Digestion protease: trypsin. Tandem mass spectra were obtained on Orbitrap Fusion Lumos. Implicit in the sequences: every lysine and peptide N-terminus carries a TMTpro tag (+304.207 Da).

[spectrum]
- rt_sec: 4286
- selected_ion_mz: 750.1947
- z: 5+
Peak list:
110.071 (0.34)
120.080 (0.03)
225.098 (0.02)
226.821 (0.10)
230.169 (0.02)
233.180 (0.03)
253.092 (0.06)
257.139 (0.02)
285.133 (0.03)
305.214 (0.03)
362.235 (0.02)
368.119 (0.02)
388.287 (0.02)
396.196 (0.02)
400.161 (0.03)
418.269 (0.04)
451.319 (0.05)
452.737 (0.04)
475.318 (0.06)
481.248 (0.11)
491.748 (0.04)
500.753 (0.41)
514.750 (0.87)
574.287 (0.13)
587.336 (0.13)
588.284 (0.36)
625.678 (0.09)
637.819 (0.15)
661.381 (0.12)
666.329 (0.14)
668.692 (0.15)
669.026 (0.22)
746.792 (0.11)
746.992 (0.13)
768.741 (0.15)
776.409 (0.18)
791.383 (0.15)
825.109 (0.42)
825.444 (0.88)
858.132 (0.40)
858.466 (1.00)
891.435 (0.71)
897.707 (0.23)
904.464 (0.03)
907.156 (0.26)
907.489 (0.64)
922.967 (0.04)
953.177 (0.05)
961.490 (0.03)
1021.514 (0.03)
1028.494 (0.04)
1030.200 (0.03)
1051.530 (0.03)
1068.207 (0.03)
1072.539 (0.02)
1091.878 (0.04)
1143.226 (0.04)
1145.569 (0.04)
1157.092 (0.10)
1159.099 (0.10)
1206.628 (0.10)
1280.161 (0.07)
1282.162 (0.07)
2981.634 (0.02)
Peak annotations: y1 at 451.319, y4^2 at 418.269, y12^3 at 587.336, y13^3 at 625.678, y14^3 at 668.692, y19^3 at 825.109, y20^3 at 858.132, y21^3 at 907.156, b1 at 362.235, b2 at 475.318, b4 at 661.381, b5 at 776.409, b6 at 891.435, b7 at 1028.494, b7^2 at 514.750, b8^2 at 588.284, b9^2 at 637.819, b10^2 at 666.329, b17^2 at 1072.539, y15-NH3^2 at 1051.530, parent-NH3^5 at 746.792, internal DH-CO at 225.098, internal DH at 253.092, internal HF-CO at 257.139, internal HF at 285.133, internal DDH at 368.119, internal DHF at 400.161, imm H at 110.071, imm F at 120.080, intact tag at 305.214, y14^3 iso1 at 669.026, parent-NH3^5 iso1 at 746.992, y19^3 iso1 at 825.444, y20^3 iso1 at 858.466, y21^3 iso1 at 907.489
Possible peptides:
#1 GLADDDHFVGLAIDEDRQPELTAERVEK (0.99)
PTMs: only the fixed ones
Molecular formula: C150[13C]14H262N40[15N]4O55
Calculated mass: 3745.9408 Da
Precursor mass error: -1.0 ppm
Intensity explained: 78%
Bond coverage: 15 of 27
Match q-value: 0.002
Measured neutral mass: 3745.937 Da